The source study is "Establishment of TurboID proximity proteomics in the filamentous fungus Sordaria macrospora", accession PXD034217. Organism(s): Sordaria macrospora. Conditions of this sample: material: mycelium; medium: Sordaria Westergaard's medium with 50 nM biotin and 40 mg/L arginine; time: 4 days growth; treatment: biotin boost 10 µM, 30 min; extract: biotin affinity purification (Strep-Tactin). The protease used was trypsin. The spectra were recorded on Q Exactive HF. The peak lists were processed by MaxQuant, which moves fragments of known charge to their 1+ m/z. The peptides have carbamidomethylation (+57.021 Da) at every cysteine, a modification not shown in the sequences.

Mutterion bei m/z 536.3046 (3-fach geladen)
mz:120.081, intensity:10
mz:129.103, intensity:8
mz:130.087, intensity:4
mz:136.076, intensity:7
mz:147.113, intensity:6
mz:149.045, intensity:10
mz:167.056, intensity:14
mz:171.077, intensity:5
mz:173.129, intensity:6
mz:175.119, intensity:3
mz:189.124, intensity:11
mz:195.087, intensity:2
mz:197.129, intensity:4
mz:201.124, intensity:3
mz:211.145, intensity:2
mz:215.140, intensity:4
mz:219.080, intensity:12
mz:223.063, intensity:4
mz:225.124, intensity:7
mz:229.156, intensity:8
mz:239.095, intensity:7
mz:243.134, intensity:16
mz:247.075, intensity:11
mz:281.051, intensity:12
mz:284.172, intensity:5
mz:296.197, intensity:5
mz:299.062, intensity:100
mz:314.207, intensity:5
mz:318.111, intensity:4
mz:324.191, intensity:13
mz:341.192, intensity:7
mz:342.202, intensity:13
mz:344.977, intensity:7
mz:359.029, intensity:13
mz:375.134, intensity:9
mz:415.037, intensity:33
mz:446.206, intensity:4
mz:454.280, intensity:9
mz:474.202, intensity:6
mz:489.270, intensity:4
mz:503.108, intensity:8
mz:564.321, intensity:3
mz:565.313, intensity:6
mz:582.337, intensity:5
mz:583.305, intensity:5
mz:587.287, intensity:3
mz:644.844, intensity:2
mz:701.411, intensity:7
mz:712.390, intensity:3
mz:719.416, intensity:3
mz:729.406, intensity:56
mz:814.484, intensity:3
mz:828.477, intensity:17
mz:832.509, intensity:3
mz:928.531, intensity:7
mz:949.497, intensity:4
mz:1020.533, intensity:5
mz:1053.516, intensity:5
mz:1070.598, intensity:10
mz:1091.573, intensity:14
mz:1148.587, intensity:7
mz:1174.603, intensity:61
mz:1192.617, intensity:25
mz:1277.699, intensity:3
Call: DMAGVLKPHAATLLIG (very high)
PTMs: none; Formula: C72H123N19O20S; Precursor mass error: +0.4 ppm; Share of listed intensity explained: 27%; Cleavages seen: 10 of 15; Source protein: Pyruvate carboxylase (SMACR_05967, A0A8S8ZUM7); Location: 714-729; Observed mass: 1605.892 Da
Annotated peaks: 1174.603 b12-H2O, 1192.617 b12, 1091.573 b11, 219.080 a2, 247.075 b2, 189.124 y2, 375.134 b4, 454.280 y14 3+, 474.202 b5, 1020.533 b10, 446.206 a5, 318.111 b3, 949.497 b9, 587.287 b6, 644.844 b13-NH3 2+